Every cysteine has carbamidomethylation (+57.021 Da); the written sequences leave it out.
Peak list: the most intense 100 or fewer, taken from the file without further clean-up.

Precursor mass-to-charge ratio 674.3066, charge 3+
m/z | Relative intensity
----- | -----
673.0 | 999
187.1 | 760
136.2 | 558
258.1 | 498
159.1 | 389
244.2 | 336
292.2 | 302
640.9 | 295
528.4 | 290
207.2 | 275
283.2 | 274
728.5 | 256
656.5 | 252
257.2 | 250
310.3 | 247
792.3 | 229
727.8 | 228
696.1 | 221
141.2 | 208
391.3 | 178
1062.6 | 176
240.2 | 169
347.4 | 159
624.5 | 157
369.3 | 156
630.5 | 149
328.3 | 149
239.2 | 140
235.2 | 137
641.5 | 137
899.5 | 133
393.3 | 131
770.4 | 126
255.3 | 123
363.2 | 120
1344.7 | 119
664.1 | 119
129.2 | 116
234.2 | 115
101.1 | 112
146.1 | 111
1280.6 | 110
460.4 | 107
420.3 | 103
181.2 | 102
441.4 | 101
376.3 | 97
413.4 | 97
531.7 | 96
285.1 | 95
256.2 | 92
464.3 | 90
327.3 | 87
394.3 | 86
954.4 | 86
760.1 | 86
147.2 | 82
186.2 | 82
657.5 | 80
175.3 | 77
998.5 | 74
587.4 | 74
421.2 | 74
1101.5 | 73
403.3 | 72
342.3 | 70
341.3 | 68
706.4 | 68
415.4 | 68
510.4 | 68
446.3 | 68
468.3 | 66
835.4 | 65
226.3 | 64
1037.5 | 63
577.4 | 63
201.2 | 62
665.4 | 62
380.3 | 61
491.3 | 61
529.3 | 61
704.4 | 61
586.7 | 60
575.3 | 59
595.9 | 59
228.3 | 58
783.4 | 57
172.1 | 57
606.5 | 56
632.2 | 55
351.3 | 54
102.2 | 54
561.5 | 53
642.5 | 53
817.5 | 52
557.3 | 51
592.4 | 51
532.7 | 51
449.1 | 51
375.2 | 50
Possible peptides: {"GEAYQQPGQYEEIHM[Oxidation]PK": "99%"}
PTMs: oxidation on M15; Chemical formula: C88H129N23O30S; Monoisotopic mass: 2019.8996 Da; Bond coverage: 13 of 16; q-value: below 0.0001; Measured neutral mass: 2019.898 Da; Order not fixed by the main ion series: G1-E2, Y4-Q6
Labelled peaks: 129.2 [y1-18], 136.2 [imm. Y], 147.2 [y1], 159.1 [a2], 187.1 [b2], 240.2 [b3-18], 244.2 [y2], 258.1 [b3], 391.3 [y3], 403.3 [b4-18], 449.1 [y11^3+], 510.4 [y4-18], 528.4 [y4], 529.3 [y4 13C], 586.7 [y9-18^2+], 595.9 [y9^2+], 624.5 [y10^2+], 641.5 [y5], 642.5 [y5 13C], 770.4 [y6], 899.5 [y7], 1062.6 [y8], 1344.7 [y11]

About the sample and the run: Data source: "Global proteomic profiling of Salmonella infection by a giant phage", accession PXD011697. Sample conditions: organism: Salmonella enterica serovar Typhimurium; material: cells; medium: M9CA medium with glucose. The peptides come from proteins digested with trypsin. Mass spectrometer: Orbitrap Fusion Lumos. The fragment scans are low resolution (about ±0.5 m/z).